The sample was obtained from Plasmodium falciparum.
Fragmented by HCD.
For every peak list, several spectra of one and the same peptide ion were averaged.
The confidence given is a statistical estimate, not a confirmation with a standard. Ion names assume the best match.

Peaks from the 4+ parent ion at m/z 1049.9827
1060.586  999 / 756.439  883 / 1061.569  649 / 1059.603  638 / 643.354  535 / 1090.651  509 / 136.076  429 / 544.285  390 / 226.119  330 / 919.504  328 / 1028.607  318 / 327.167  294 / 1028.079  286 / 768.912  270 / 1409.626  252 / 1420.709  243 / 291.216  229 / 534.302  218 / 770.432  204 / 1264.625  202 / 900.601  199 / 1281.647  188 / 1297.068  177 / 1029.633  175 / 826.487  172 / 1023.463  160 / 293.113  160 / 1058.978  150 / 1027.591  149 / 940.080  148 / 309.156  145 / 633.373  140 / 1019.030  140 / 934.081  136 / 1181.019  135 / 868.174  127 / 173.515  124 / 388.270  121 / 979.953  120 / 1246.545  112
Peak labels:
136.076 Imm-Y
291.216 y1
534.302 y3
633.373 y4
770.432 y5
979.953 y15 2+
1023.463 y16 2+
1058.978 y17 2+
1181.019 y19 2+
Rank 1: [+144.1021]-Q[-17.0265]DVLYETDK[+144.1021]PQTM[+15.9949]DEASYEETVDEDAHHVNEK[+144.1021] 0.90
Mods: an iTRAQ 4-plex tag on the N-terminus, cyclisation to pyroglutamate on Q1, an iTRAQ 4-plex tag on K9, oxidation on M13 and an iTRAQ 4-plex tag on K32; Elemental formula: C170[13C]9H270N43[15N]3O68S; Explained intensity: 16%; Backbone bonds with an ion: 8 of 31; Source protein: High molecular weight rhoptry protein 3 (RhopH3, Q8I395); Residues: 720-751; Organism: Plasmodium falciparum